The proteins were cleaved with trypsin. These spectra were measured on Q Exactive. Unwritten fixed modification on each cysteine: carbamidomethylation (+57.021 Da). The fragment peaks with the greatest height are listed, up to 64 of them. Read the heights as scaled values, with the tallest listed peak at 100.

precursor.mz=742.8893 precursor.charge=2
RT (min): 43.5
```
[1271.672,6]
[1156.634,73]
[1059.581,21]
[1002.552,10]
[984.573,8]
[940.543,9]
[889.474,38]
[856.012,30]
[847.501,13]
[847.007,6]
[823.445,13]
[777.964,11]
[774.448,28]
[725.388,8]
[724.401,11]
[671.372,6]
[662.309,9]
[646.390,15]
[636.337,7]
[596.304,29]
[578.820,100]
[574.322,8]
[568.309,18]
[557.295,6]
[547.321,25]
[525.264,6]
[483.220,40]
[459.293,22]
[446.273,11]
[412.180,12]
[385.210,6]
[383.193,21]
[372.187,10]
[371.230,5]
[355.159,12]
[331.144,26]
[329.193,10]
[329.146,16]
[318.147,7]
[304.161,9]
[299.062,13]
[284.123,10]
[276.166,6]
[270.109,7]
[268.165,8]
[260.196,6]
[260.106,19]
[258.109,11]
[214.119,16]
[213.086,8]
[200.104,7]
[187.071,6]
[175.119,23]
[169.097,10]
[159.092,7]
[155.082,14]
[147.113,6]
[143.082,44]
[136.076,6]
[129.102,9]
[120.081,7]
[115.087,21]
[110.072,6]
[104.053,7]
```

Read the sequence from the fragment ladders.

The 2+ precursor at m/z 742.8893 corresponds to a neutral mass of 1483.764 Da.

y series, C-terminal end first, starting from the mass of water plus a proton (19.018):
y1 175.119: +156.101 = R
y2 276.166: +101.047 = T
y4 446.273: +170.107 = maybe A + V, or G + L/I; order not shown
y5 547.321: +101.048 = T
y6 646.390: +99.069 = V
y7 774.448: +128.058 = Q
y8 889.474: +115.026 = D
y9 1002.552: +113.078 = L/I
y10 1059.581: +57.029 = G
y11 1156.634: +97.053 = P
y12 1271.672: +115.038 = D
Remainder from the last y ion to MH+: 213.10 = maybe N + V; order not shown

b ions: N-terminus first, starting mass one proton (1.007):
b2 143.082: +142.075 = tentatively A + A
b3 214.119: +71.037 = A
b4 329.146: +115.027 = D
b6 483.220: +154.074 = maybe G + P; order not shown
b7 596.304: +113.084 = L/I

Sequence with mass gaps: {142.075}ADPGLDQVT{170.107}TR. Any L could be I.

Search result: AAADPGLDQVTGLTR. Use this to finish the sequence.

AA weighs 142.074, for the gap of 142.075.
GL weighs 170.106, for the gap of 170.107.
Total: 1483.763 Da calculated, 1483.764 Da from the precursor.

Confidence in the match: 99%
Peak labels: a_2 = 115.087; b_2 = 143.082; internal-PG = 155.082; y_1 = 175.119; internal-AD = 187.071; internal-DP = 213.086; b_3 = 214.119; internal-AAD = 258.109; internal-PGL = 268.165; internal-DPG = 270.109; y_2 = 276.166; internal-ADP = 284.123; b_4 = 329.146; internal-AADP = 355.159; internal-VTGL = 371.230; internal-DPGL = 383.193; y_4 = 446.273; b_6 = 483.220; y_5 = 547.321; a_7 = 568.309; y_11²⁺ = 578.820; b_7 = 596.304; y_12²⁺ = 636.337; y_6 = 646.390; y_7 = 774.448; y_8 = 889.474; y_9 = 1002.552; y_10 = 1059.581; y_11 = 1156.634; y_12 = 1271.672